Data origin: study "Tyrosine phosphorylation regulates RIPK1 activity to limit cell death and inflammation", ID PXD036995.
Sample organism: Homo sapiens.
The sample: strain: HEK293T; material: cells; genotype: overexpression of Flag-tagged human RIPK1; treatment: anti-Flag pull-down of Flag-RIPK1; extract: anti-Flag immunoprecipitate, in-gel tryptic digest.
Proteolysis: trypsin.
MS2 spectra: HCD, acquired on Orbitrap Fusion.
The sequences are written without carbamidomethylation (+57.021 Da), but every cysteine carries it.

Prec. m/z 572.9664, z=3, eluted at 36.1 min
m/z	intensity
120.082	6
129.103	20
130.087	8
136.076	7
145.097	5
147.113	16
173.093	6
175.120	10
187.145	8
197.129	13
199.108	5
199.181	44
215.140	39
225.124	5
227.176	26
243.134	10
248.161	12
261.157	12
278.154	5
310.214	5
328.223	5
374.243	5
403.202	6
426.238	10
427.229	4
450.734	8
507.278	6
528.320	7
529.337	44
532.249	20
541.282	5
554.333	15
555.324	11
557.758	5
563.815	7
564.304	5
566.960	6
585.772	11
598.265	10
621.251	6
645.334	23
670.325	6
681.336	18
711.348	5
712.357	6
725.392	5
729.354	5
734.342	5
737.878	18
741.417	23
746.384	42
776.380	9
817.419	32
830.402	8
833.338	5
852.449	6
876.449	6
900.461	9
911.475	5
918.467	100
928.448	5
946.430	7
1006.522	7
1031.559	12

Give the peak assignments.
129.103 is y1-H2O, 130.087 is y1-NH3, 147.113 is y1, 215.140 is a2, 225.124 is b2-H2O, 243.134 is b2, 248.161 is y2, 328.223 is a3, 426.238 is y8-H2O++, 529.337 is y5, 566.960 is parent-H2O+++, 585.772 is b10-H2O++, 681.336 is y12++, 711.348 is b6, 729.354 is y13-NH3++, 737.878 is y13++, 741.417 is y7, 830.402 is b7-H2O, 852.449 is y8-NH3, 1006.522 is y9

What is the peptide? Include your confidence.
ELLSMHHQPDPALTK
How sure: 0.99

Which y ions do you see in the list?
y1, y2, y5, y7, y9, y12 and y13.

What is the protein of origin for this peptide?
Ubiquitin carboxyl-terminal hydrolase 24 (USP24, Q9UPU5), residues 1658 to 1672.

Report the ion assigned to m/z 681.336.
m/z 681.336 is y12++: the last 12 residues (SMHHQPDPALTK), charge 2+.

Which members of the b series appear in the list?
b2 and b6.